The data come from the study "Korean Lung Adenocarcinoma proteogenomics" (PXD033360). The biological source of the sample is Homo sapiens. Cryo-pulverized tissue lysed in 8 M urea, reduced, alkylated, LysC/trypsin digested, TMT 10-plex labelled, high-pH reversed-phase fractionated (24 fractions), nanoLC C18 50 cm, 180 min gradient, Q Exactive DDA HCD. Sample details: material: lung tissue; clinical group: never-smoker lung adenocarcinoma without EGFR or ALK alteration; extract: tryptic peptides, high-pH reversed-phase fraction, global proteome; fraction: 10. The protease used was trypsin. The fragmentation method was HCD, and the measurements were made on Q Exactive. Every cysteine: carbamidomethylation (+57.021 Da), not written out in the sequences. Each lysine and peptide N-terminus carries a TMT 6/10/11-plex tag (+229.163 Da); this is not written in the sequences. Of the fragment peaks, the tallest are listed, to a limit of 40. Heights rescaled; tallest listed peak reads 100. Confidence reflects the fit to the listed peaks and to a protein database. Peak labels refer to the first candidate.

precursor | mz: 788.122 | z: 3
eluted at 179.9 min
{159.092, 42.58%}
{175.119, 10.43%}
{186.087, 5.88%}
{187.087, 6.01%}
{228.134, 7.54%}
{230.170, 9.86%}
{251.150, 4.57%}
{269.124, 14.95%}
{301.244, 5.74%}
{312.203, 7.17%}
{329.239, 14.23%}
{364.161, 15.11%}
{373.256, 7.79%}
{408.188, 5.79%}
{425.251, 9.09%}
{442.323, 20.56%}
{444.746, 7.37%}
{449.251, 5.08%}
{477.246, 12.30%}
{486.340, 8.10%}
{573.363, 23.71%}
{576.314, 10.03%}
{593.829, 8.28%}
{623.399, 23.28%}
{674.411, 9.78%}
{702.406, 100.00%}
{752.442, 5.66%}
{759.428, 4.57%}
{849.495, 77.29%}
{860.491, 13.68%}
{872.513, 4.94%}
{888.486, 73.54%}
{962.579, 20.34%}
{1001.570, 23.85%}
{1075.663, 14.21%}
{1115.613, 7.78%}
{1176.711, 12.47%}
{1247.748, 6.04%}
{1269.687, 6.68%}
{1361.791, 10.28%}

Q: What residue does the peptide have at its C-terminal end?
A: Arginine [R].

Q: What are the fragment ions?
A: b4 at 702.406, y7 at 849.495, b5 at 888.486, imm. W at 159.092, b6 at 1001.570, b3 at 573.363, y5 at 623.399, b2 at 442.323, y8 at 962.579, int(PEH) at 364.161, b1 at 329.239, y9 at 1075.663, a5 at 860.491, y10 at 1176.711, int(LPEH) at 477.246, y1 at 175.119, y12 at 1361.791, int(PEHIV) at 576.314, tag ion at 230.170, a4 at 674.411, y7++ at 425.251, y4 at 486.340, y3 at 373.256, b7 at 1115.613, int(IN) at 228.134, y5++ at 312.203, b9-H2O at 1269.687, y11 at 1247.748, int(NA) at 186.087, a1 at 301.244, y6 at 752.442, int(HI) at 251.150

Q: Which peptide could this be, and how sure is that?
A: VLMEWINATLLPEHIVVR
Estimated confidence: secure

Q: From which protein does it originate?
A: Gamma-parvin (PARVG, Q9HBI0), residues 49 to 66.

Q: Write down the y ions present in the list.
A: y1, y3, y4, y5, y6, y7, y8, y9, y10, y11 and y12.

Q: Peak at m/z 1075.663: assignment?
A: What appears at m/z 1075.663 is y9, namely the last 9 residues (LLPEHIVVR), charge 1+.